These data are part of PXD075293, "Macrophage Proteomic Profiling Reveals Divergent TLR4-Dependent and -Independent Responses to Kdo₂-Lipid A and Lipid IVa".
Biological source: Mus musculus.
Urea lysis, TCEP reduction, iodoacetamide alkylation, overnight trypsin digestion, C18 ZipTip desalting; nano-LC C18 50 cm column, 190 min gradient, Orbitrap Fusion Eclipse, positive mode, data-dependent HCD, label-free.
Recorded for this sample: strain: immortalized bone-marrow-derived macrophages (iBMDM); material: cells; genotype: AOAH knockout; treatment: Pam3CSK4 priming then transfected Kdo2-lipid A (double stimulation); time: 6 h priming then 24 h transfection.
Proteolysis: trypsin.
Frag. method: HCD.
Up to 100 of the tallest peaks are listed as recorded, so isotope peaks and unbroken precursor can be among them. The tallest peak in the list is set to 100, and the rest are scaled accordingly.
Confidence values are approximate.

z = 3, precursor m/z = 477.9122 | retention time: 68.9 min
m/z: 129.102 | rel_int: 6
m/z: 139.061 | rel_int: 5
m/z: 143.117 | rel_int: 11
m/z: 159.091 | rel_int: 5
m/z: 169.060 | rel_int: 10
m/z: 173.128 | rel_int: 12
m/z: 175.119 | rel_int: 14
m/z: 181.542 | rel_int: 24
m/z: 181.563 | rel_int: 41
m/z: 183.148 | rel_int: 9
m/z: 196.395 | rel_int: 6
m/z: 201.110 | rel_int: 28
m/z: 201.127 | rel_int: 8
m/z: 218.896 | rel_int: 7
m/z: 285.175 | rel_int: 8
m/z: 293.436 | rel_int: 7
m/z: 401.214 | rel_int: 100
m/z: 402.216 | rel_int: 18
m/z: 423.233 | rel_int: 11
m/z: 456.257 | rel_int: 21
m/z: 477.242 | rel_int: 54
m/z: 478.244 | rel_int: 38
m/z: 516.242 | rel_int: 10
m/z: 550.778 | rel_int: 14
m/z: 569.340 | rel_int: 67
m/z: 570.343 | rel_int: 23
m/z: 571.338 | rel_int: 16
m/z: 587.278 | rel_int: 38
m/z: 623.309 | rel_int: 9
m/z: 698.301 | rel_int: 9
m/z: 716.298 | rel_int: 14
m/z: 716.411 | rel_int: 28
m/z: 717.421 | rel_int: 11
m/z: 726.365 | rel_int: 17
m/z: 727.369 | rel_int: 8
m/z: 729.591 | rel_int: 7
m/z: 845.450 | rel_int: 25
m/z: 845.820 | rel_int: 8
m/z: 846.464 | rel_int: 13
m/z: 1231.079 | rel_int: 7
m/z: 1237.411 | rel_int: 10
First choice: (cam)-LRELFEADPER, toss-up; or LRE(cam)LFEADPER, long shot
Observed mass: 1430.715 Da
Identified fragments, assuming the first:
143.117: a1
175.119: y1
201.110: y3++
285.175: b4++
401.214: y3
402.216: y3 iso1
423.233: b6++
456.257: b3
516.242: y4
569.340: b4
570.343: b4 iso1
587.278: y5
698.301: y6-H2O
716.411: b5
845.450: b6